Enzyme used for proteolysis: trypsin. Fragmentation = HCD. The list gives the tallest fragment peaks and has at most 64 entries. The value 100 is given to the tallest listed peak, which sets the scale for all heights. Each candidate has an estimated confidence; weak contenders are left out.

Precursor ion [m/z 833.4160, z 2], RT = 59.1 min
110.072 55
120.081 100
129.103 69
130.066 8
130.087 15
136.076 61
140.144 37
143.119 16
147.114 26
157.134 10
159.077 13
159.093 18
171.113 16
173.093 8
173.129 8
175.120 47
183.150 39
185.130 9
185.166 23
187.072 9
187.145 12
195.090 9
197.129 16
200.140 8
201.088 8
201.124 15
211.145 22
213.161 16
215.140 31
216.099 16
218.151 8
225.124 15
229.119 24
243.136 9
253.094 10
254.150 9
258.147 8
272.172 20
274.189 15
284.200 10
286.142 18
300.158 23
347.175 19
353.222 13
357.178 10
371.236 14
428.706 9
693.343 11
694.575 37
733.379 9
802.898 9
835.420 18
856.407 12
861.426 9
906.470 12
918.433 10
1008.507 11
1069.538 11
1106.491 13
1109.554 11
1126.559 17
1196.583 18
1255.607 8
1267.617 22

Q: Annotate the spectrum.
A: imm. F 120.081, y1-H2O 129.103, y1 147.114, b2 229.119, b3 300.158, y12 1267.617, y11 1196.583, int(N(deam)AV) 286.142, y1-NH3 130.087, a2 201.124, y10 1109.554, y9 1008.507, int(N(deam)AVA) 357.178, y7 733.379, y8 861.426, int(VAS) 258.147, y2 218.151, y2-H2O 200.140

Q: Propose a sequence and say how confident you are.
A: LN(deam)AVASTFQDAESIAK
Certainty: 98%